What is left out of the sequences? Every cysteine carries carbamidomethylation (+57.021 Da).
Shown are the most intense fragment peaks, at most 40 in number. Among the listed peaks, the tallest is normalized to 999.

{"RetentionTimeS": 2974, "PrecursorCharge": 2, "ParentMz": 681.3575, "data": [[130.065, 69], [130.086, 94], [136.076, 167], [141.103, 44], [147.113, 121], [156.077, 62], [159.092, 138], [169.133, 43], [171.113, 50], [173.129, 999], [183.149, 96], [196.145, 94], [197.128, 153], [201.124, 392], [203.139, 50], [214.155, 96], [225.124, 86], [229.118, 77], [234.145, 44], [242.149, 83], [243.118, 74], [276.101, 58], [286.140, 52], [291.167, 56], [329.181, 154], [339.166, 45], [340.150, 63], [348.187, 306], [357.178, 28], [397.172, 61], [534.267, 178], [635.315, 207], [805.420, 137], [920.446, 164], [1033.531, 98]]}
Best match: SIQLDGLTWGGSK
Posterior probability: 0.99
Monoisotopic mass: 1360.6987 Da; Cleavages seen: 10 of 12; From protein: Elongation factor 1-delta (EEF1D, A0A9L0TU59); Protein positions: 671-683; Species: Equus caballus
Annotation: 130.086: y1-NH3; 147.113: y1; 159.092: imm W; 171.113: int GL; 173.129: a2; 201.124: b2; 214.155: int IQ-CO; 229.118: int LD; 234.145: y2; 242.149: int IQ; 286.140: int LDG; 291.167: y3; 329.181: b3; 348.187: y4; 357.178: int QLD; 534.267: y5; 635.315: y6; 805.420: y8; 920.446: y9; 1033.531: y10

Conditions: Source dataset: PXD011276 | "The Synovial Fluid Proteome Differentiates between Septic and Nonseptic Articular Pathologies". Species of origin: Equus caballus. The sample: material: synovial fluid; health: healthy; collection: post mortem, abattoir; extract: ProteoMiner low-abundance protein enrichment, on-bead tryptic digest. Proteins were cut into peptides with trypsin. Mass spectrometer: Q Exactive.